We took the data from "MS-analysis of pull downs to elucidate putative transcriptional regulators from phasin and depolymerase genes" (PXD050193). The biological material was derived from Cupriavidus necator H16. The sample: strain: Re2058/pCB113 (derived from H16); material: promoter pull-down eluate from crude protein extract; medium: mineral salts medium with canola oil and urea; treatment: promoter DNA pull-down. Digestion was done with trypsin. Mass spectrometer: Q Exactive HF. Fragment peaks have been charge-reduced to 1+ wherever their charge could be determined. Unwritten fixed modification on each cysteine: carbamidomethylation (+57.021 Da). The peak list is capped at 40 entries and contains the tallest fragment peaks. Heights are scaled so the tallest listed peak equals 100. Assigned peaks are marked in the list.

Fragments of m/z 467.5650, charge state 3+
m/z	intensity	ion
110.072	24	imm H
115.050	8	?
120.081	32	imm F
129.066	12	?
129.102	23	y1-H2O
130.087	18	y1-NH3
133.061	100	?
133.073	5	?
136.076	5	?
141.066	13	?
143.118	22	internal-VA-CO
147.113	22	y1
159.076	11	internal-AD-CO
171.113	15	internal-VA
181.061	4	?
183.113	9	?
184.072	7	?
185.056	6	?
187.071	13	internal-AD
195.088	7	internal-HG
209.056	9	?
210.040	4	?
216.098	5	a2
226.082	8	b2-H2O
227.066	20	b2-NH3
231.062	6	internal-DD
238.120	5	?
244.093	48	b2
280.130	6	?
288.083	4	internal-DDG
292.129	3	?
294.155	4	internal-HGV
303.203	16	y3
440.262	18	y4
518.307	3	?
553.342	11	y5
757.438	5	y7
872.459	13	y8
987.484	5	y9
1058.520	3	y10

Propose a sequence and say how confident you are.
DQVADDGFLHGVK
ID confidence: high